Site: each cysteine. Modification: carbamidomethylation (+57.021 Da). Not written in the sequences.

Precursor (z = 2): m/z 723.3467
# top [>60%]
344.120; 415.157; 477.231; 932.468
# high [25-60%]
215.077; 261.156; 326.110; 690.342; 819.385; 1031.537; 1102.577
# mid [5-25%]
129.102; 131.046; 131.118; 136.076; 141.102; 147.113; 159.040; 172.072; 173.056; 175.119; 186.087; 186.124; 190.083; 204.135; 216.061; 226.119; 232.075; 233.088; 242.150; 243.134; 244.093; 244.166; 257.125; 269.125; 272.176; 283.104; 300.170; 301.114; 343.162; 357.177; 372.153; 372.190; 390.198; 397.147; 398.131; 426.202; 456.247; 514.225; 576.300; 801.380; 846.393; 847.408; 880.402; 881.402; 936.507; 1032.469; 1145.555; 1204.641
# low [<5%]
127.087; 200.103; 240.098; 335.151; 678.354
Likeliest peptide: [+43.0058]-DGQAVLENVSEGGK
Chance of being right: 99%
Theoretical neutral mass: 1444.6794 Da; Mass error: -0.4 ppm; Intensity explained: 71%; Species: Homo sapiens; Order not shown by the fragments: none
Identified fragments: 129.102 = y(1)-18, 131.046 = a(1), 147.113 = y(1), 159.040 = b(1), 186.087 = GQ internal, 186.124 = y(2)-18, 200.103 = QA internal, 204.135 = y(2), 216.061 = b(2), 243.134 = LE internal, 244.093 = EN internal, 257.125 = GQA internal, 261.156 = y(3), 326.110 = b(3)-18, 343.162 = ENV internal, 344.120 = b(3), 357.177 = LEN internal, 372.190 = y(4)-18, 390.198 = y(4), 397.147 = b(4)-18, 398.131 = b(4)-17, 415.157 = b(4), 456.247 = VLEN internal, 477.231 = y(5), 514.225 = b(5), 576.300 = y(6), 690.342 = y(7), 801.380 = y(8)-18, 819.385 = y(8), 932.468 = y(9), 1031.537 = y(10), 1102.577 = y(11)

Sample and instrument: The sample comes from Homo sapiens. Experimental condition: clinical group: histologically normal; time: adult; material: monocytes; extract: basic reversed-phase peptide fractionation; method: basic reversed-phase fractionation, LTQ Orbitrap Elite; fraction: 12. For digestion, trypsin was used. The data were collected using HCD fragmentation.